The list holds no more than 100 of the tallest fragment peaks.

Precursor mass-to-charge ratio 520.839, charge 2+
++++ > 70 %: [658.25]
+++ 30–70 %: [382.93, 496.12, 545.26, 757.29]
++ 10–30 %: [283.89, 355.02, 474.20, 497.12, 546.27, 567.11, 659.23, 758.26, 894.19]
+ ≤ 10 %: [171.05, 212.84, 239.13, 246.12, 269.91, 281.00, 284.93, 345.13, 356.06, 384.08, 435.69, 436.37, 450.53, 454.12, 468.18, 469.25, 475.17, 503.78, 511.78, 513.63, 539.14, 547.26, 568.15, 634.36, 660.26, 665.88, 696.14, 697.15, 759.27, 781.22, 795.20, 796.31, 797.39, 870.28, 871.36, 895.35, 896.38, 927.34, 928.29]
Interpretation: LGLVLAEVVK [confident, 99%]
Modified residues: none; Molecular formula: C49H89N11O13; Theoretical neutral mass: 1039.6641 Da; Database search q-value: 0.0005; Protein match: Trigger factor (tig, A0A7X2HME6)
Identified fragments: 246.12 -> y2 +VK, 345.13 -> y3 +V, 474.20 -> y4 +E, 545.26 -> y5 +A, 658.25 -> y6 +L, 757.29 -> y7 +V, 870.28 -> y8 +L, 435.69 -> y8(2+), 927.34 -> y9 +G, 171.05 -> b2 +LG, 283.89 -> b3 +L, 382.93 -> b4 +V, 496.12 -> b5 +L, 567.11 -> b6 +A, 696.14 -> b7 +E, 795.20 -> b8 +V, 894.19 -> b9 +V, 355.02 -> a4, 468.18 -> a5, 511.78 -> parent-18(2+), 384.08 -> b4 isotope, 475.17 -> y4 isotope, 497.12 -> b5 isotope, 546.27 -> y5 isotope, 568.15 -> b6 isotope, 659.23 -> y6 isotope, 758.26 -> y7 isotope, 871.36 -> y8 isotope, 895.35 -> b9 isotope, 928.29 -> y9 isotope

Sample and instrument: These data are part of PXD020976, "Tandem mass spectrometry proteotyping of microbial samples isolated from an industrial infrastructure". Protein cleavage by trypsin. The spectra were recorded on LTQ Orbitrap. MS2 resolution: low (0.5 m/z tolerance).